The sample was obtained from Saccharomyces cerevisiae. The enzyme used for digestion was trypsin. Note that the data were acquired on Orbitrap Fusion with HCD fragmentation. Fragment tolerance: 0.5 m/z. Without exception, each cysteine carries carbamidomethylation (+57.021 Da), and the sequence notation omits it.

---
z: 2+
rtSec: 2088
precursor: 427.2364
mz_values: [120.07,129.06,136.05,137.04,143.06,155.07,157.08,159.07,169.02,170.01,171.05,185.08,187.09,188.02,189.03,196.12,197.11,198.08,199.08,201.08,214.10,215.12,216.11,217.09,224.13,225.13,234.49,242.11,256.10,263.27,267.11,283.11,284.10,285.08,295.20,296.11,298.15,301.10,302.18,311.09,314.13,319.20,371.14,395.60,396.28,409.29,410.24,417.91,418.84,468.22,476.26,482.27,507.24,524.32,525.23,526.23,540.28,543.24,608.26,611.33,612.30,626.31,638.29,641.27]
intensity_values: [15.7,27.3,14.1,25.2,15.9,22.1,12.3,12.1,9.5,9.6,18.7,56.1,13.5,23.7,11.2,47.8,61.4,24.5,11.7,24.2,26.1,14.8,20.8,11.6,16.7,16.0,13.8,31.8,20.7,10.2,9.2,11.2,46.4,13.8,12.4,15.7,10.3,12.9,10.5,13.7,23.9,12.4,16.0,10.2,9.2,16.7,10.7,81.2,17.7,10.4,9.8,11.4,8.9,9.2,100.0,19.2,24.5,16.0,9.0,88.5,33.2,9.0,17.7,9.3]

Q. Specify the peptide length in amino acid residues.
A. 7 residues in total.

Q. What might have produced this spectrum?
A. NTLPWSK[Label:13C(6)15N(2)] (good, 95%)

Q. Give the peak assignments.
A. 525.23 y4, 417.91 precursor-H2O²⁺, 242.11 y2, 137.04 y1-H2O, 188.02 a2, 155.07 y1, 216.11 b2, 526.23 y4 M+1, 638.29 y5, 224.13 y2-H2O, 311.09 b3-H2O, 301.10 a3, 159.07 imm(W), 263.27 y4²⁺, 507.24 y4-H2O

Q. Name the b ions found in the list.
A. b2.

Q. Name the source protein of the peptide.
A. Hsp90 co-chaperone HCH1 (HCH1, P53834), residues 15 to 21.